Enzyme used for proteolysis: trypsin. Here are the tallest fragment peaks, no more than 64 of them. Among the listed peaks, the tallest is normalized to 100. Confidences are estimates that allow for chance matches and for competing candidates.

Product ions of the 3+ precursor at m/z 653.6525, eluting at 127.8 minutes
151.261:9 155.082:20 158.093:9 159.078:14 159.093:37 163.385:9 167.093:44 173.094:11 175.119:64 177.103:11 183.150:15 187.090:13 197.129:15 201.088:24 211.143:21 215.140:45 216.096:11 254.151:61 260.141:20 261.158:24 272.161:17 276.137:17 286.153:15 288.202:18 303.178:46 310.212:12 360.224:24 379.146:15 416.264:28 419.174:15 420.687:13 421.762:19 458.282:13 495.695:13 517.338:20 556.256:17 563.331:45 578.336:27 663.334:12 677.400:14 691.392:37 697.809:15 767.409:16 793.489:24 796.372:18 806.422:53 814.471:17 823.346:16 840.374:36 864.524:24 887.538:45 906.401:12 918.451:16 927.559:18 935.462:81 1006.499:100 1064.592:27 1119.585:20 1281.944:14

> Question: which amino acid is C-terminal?
R (arginine).

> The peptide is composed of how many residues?
15 residues long.

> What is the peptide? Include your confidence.
WSYFQQLAEDQFIQR
Conf.: 99%

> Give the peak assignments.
{"158.093": "y1-NH3", "159.093": "W immonium", "173.094": "internal AE-CO", "175.119": "y1", "201.088": "internal AE", "261.158": "internal FI", "276.137": "internal FQ", "286.153": "y2-NH3", "303.178": "y2", "416.264": "y3", "419.174": "b3-H2O", "563.331": "y4", "691.392": "y5", "806.422": "y6", "823.346": "b6-NH3", "840.374": "b6", "935.462": "y7", "1006.499": "y8", "1119.585": "y9"}